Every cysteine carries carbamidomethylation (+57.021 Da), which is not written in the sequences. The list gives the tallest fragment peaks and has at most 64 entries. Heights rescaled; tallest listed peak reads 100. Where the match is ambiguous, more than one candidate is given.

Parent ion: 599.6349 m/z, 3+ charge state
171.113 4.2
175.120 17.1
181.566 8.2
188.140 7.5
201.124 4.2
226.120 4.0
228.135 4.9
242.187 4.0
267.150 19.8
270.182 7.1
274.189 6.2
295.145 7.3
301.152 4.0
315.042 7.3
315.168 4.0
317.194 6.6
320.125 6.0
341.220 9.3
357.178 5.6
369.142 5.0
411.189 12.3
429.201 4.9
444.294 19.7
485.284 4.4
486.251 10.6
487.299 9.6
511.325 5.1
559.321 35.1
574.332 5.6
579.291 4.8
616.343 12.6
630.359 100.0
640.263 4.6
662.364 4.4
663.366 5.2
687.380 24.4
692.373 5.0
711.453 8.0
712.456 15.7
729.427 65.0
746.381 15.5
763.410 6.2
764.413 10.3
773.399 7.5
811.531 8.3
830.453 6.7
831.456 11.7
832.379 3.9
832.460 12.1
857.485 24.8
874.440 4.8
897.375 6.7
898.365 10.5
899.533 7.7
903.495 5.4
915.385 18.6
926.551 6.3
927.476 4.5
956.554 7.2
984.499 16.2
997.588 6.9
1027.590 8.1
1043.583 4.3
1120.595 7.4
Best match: FFTDENSGK(+42.01)VADK(+42.01)VR (highly likely, 90%)
Molecular formula: C79H121N21O27
Monoisotopic mass: 1795.8741 Da
Precursor mass error: +4.9 ppm
Backbone bonds with an ion: 11 of 14
Protein match: PMA1 stabilization in the Golgi protein 1 (PSG1, P36081)
Organism: Saccharomyces cerevisiae
Order not fixed by the main ion series: T3-E5
Peak annotations:
171.113,VA internal
175.120,y1
228.135,GK(+42.01) internal
242.187,K(+42.01)V-CO internal
267.150,a2
270.182,K(+42.01)V internal
274.189,y2
295.145,b2
315.168,SGK(+42.01) internal
341.220,K(+42.01)VA internal
357.178,ADK(+42.01) internal
444.294,y3
559.321,y4
630.359,y5
640.263,b5
729.427,y6
898.365,b8
899.533,y7
956.554,y8
1043.583,y9

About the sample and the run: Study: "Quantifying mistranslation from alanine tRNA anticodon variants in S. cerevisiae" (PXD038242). Taxonomy: Saccharomyces cerevisiae. Sample details: material: cells; medium: medium lacking leucine and uracil. The proteins underwent trypsin digestion. Acquisition: HCD on Orbitrap Eclipse.